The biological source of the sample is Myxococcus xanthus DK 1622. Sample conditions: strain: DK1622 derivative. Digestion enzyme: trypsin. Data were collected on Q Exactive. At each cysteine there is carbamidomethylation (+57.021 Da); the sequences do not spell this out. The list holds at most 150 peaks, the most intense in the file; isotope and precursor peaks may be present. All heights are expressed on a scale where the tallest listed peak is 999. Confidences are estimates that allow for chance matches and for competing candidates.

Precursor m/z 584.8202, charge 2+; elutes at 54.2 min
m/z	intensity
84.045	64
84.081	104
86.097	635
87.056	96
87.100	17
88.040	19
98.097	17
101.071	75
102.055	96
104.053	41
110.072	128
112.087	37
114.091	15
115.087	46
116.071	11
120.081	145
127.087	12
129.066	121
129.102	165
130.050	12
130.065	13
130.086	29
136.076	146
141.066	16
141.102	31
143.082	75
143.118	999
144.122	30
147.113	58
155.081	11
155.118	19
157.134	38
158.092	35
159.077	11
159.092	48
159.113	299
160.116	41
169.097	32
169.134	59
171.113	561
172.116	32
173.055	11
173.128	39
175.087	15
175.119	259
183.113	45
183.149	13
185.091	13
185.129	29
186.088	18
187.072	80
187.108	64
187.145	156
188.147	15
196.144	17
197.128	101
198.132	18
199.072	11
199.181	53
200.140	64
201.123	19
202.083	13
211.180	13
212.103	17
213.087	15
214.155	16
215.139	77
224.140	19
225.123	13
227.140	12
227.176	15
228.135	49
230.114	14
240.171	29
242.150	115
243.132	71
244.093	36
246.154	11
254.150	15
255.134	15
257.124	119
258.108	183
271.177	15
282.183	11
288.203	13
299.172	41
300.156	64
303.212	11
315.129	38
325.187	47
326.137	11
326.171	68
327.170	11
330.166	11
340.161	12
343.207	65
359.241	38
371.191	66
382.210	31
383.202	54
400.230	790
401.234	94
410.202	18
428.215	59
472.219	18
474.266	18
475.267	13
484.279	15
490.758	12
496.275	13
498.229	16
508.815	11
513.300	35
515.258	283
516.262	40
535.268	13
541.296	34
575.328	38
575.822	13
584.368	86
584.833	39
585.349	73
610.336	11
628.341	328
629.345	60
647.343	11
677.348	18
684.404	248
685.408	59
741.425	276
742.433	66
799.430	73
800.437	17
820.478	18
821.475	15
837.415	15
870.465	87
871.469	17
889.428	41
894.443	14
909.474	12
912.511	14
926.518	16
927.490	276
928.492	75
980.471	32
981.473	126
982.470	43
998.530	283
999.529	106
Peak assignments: 175.119: y1 +R, 246.154: y2 +A, 343.207: y3 +P, 400.230: y4 +G, 515.258: y5 +D, 628.341: y6 +L, 741.425: y7 +L, 870.465: y8 +E, 927.490: y9 +G, 998.530: y10 +A, 171.113: b2 +GI, 242.150: b3 +A, 299.172: b4 +G, 428.215: b5 +E, 541.296: b6 +L, 158.092: y1-NH3, 383.202: y4-NH3, 498.229: y5-NH3, 610.336: y6-H2O, 909.474: y9-H2O, 490.758: y10-H2O²⁺, 224.140: b3-H2O, 410.202: b5-H2O, 143.118: a2, 214.155: a3, 271.177: a4, 513.300: a6, 101.071: AG-CO internal, 127.087: GP-CO internal, 129.066: AG internal, 141.102: PA-CO internal, 155.081: GP internal, 157.134: IA-CO internal, 159.077: GE-CO internal, 169.097: PA internal, 173.055: DG internal, 185.129: IA internal, 187.072: GE internal, 199.181: LL-CO internal, 215.139: EL-CO internal, 225.123: EL-H2O internal, 227.176: LL internal, 243.132: EL internal, 258.108: AGE internal, 300.156: GEL internal, 371.191: IAGE internal, 84.045: imm. E-H2O, 86.097: imm. L/I, 88.040: imm. D, 102.055: imm. E, 112.087: imm. R-NH3, 87.100: imm. L/I+i, 144.122: a2+i, 172.116: b2+i, 401.234: y4+i, 516.262: y5+i, 629.345: y6+i, 742.433: y7+i, 871.469: y8+i, 928.492: y9+i, 999.529: y10+i
Sequence: GIAGELLDGPAR
Assignment confidence: 0.99
Molecular formula: C50H85N15O17
Precursor mass error: +0.9 ppm
Bonds covered: 10 of 11
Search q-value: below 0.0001
Source protein: Uncharacterized protein (MXAN_0584, Q1DES1)
Protein positions: 319-330
Organism: Myxococcus xanthus
Order taken from the database: G1-I2